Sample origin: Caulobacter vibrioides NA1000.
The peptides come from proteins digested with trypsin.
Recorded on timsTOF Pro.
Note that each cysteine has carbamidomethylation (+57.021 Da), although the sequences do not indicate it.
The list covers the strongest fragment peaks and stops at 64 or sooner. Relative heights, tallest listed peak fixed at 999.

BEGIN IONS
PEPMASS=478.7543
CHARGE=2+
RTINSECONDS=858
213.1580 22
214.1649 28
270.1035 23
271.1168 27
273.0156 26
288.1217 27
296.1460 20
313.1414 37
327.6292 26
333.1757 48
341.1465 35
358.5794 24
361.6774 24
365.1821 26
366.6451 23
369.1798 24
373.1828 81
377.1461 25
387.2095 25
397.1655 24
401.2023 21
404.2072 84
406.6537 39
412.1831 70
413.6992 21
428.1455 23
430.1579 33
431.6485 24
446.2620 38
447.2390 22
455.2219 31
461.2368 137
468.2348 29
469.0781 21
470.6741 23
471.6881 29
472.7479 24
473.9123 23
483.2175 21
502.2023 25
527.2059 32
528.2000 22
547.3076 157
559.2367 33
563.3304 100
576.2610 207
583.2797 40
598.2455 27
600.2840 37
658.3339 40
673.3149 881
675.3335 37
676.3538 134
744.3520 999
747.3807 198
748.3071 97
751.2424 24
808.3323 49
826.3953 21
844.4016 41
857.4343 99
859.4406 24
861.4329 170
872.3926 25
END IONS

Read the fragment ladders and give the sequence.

The precursor at m/z 478.7543, charge 2+, has a neutral mass of 955.494 Da.

From the C-terminus, the y series, with water plus one proton (19.018) as its origin:
y? 333.1757: +314.1579 = a mass that would fit K + W, or Q + W
y? 404.2072: +71.0315 = A
y? 461.2368: +57.0296 = G
y? 576.2610: +115.0242 = D
y? 673.3149: +97.0539 = P
y? 744.3520: +71.0371 = A
y? 857.4343: +113.0823 = L/I
From the last y ion to the intact peptide (MH+): 99.07 = V

Combined: VLAPDGA[314.1579 Da]. These steps give only the mass of each gap. Any L could be I.

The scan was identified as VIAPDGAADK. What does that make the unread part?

The gap of 314.1579 is ADK, calculated 314.159.
Peptide mass: 955.497 Da (calculated).

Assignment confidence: 99%
Assigned peaks:
y_8 744.3520
y_7 673.3149
y_6 576.2610
y_5 461.2368
y_9 857.4343
y_4 404.2072
int. PDGAA 412.1831
y_3 333.1757
int. APDG 341.1465
y_6-17 559.2367
int. PDGAAD 527.2059
b_2 213.1580